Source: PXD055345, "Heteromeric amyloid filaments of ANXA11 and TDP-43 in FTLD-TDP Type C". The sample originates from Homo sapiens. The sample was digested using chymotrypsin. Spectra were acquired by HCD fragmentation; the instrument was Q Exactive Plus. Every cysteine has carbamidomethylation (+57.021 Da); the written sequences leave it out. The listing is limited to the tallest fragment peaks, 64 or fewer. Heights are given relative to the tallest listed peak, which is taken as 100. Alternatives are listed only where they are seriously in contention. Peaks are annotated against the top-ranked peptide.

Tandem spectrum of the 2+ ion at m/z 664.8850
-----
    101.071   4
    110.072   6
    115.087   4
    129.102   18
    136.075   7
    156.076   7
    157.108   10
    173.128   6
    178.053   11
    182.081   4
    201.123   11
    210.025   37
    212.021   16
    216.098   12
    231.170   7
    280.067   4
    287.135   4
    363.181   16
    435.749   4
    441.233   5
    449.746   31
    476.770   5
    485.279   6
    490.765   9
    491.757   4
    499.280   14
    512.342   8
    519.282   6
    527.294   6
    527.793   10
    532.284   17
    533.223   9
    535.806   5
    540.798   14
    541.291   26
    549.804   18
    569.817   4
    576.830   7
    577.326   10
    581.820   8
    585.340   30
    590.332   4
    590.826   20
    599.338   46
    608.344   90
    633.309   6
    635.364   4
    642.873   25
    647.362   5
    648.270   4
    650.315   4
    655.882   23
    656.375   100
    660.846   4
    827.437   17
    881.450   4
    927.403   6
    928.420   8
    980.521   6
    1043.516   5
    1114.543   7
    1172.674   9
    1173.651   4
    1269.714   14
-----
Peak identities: 231.170 is y2 +VL, 512.342 is b4, 449.746 is b7++ +EQE, 499.280 is b8++ +V, 549.804 is b9++ +T, 599.338 is b10++ +V, 881.450 is b7-NH3, 441.233 is b7-NH3++, 980.521 is b8-NH3, 490.765 is b8-NH3++, 540.798 is b9-H2O++, 541.291 is b9-NH3++, 590.332 is b10-H2O++, 590.826 is b10-NH3++, 655.882 is precursor-H2O++, 656.375 is precursor-NH3++, 173.128 is int VT-CO, 201.123 is int VT, 485.279 is int AKRE, 101.071 is imm(Q)
Suggested sequence: RAKREQEVTVL - near certain, 99%
PTMs: none
Molecular formula: C56H101N19O18
Precursor mass error: -1.3 ppm
Explained intensity: 42%
Bond coverage: 5 of 10
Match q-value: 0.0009
Species: Homo sapiens
Precursor neutral mass: 1327.755 Da
Residues the ladder does not order: R1-R4, E5-E7